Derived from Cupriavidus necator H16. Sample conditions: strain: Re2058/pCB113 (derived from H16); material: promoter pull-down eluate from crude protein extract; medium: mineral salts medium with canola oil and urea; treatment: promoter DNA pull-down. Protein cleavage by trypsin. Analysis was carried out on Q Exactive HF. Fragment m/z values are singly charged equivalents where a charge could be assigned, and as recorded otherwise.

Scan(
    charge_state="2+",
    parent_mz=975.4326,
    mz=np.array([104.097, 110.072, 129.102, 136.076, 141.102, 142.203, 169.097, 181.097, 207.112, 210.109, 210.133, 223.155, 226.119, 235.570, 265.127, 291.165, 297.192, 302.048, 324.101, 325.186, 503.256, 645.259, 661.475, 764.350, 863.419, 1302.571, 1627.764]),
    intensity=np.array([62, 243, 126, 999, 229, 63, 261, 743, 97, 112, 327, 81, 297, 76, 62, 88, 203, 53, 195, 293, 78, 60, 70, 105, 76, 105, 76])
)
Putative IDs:
1. YC(cam)PAGVYEFVQDETSGK | probable
Modified residues: carbamidomethylation on C2
Elemental formula: C86H124N20O30S
Calculated monoisotopic mass: 1948.8513 Da
Intensity explained: 46%
Protein: Electron transfer flavoprotein-ubiquinone oxidoreductase (fixC, Q0KC07)
Fragment assignments: 291.17: y3+ +SGK; 764.35: y7+; 863.42: y8+ +V; 1302.57: y11+ +YEF; 324.10: b2+ +YC(cam); 129.10: y1-H2O+; 503.26: y5-H2O+; 226.12: int(PAG); 325.19: int(PAGV); 136.08: imm(Y)